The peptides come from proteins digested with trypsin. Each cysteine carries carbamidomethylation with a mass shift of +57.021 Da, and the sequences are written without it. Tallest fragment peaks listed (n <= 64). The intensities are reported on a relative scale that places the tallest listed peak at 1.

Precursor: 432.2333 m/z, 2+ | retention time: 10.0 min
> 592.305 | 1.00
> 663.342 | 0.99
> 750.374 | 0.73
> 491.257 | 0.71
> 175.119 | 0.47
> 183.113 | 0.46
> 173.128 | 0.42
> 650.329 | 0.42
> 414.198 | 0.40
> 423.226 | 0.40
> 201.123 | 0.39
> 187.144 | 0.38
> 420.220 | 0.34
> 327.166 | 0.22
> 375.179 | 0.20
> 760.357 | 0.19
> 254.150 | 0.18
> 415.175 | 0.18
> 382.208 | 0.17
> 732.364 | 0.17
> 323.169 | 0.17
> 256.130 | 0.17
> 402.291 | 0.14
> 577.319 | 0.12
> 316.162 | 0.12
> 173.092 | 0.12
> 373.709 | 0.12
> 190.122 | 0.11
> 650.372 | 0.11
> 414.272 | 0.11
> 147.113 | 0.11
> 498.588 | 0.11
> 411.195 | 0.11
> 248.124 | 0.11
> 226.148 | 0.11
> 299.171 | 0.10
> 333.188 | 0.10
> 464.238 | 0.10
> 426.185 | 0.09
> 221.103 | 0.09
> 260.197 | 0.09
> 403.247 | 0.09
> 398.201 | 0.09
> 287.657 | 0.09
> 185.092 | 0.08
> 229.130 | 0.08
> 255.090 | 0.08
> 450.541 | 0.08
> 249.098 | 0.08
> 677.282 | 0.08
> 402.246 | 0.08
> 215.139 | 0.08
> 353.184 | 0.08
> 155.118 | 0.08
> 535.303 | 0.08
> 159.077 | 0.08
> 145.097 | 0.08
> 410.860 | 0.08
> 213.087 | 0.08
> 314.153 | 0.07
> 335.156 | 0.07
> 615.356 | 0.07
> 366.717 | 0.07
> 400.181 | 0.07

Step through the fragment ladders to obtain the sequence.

Precursor m/z 432.2333, charge 2+, neutral mass 862.452 Da.

y ladder as read from the C-terminus, with water plus a proton (19.018) as the base:
y1 175.119: +156.101 = R
y3 333.188: +158.069 = a mass that would fit A + S, or G + T
y4 420.220: +87.032 = S
y5 491.257: +71.037 = A
y6 592.305: +101.048 = T
y7 663.342: +71.037 = A
y8 750.374: +87.032 = S
Subtracting the last y ion from MH+: 113.09 = L/I

Result: LSATAS<gap 158.069>R, incomplete where a mass is shown. Any L could be I.

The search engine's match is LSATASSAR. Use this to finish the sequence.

SA weighs 158.069, for the gap of 158.069.
Total: 862.451 Da calculated, 862.452 Da from the precursor.

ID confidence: high, 99%
Interpreted peaks: {"y6": 592.31, "y7": 663.34, "y8": 750.37, "y5": 491.26, "y1": 175.12, "b2-H2O": 183.11, "a2": 173.13, "p-H2O 2+": 423.23, "b2": 201.12, "y4": 420.22, "b3-H2O": 254.15, "y8-H2O": 732.36, "y7-H2O 2+": 323.17, "y3-NH3": 316.16, "internal-AT": 173.09, "y3": 333.19, "y2-NH3": 229.13, "internal-SA": 159.08, "internal-AT-CO": 145.10}